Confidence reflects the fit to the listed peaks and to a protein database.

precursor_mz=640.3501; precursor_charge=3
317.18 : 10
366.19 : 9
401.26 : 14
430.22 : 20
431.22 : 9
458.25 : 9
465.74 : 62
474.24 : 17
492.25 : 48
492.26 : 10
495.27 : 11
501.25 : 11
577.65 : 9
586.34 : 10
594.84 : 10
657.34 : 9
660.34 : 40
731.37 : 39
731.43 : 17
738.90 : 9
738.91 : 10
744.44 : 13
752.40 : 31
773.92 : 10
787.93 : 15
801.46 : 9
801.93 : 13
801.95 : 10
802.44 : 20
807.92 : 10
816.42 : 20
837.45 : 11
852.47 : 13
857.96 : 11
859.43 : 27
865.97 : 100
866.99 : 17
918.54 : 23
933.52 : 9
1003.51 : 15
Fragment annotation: y4 317.18, b7^2 366.19, b8^2 430.22, b9^2 465.74, b4-H2O 474.24, b4 492.25, b10^2 501.25, y12-NH3^2 586.34, y12^2 594.84, b6 660.34, b7 731.37, b14^2 752.40, b15^2 801.93, b15^2+i 802.44, b16^2 837.45, b8 859.43, b17^2 865.97, y9 918.54
Top hit: KDFTPAAQAAFQKVVAGVA
Conf.: 99%
Elemental formula: C88H139N23O25
Calculated monoisotopic mass: 1918.0312 Da
Backbone bonds with an ion: 10 of 18
Precursor neutral mass: 1918.028 Da
Stretches of unproven order: K1-T4, P5-A6, F11-V14, V18-A19

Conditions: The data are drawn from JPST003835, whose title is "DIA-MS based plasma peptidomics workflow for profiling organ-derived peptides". Taxonomy: Mus musculus. Conditions of this sample: material: kidney; extract: endogenous peptide extract. Prep note: protease digestion skipped. Data were collected on timsTOF HT.